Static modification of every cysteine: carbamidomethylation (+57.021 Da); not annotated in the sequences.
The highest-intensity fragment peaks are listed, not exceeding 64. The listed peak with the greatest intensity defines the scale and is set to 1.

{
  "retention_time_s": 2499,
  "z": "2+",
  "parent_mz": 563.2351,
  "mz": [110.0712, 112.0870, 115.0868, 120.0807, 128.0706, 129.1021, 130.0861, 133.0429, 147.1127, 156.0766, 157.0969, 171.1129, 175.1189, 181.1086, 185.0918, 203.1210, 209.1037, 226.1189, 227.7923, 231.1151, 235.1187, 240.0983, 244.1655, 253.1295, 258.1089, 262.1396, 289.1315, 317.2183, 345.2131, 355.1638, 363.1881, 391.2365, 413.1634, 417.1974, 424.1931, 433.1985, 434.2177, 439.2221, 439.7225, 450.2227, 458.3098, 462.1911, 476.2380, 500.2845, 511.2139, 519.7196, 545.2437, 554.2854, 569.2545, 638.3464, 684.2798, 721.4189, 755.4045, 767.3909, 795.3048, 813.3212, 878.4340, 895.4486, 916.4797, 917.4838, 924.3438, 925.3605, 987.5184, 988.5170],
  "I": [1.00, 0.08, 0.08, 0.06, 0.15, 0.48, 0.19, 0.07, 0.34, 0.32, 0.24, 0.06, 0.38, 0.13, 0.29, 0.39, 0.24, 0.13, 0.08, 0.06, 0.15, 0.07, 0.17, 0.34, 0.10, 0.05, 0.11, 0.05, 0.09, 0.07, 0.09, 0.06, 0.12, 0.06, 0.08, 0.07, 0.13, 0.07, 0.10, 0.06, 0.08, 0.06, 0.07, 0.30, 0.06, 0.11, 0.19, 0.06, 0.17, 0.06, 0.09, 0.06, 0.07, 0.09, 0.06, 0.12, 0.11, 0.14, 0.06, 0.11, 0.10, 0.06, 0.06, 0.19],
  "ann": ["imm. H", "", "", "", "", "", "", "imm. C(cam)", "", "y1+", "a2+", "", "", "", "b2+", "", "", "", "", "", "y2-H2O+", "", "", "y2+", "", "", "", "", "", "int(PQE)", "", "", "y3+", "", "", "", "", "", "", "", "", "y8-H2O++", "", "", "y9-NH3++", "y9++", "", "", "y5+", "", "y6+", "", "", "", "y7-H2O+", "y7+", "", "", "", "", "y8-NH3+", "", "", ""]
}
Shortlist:
- SPQEDGVCPH [99%]
Molecular formula: C45H68N14O18S
Theoretical neutral mass: 1124.4557 Da
Explained intensity: 36%
Bond coverage: 8 of 9
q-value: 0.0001

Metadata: The sample was sourced from Mus musculus. Digestion protease: trypsin. These are HCD spectra acquired on Orbitrap Exploris 480.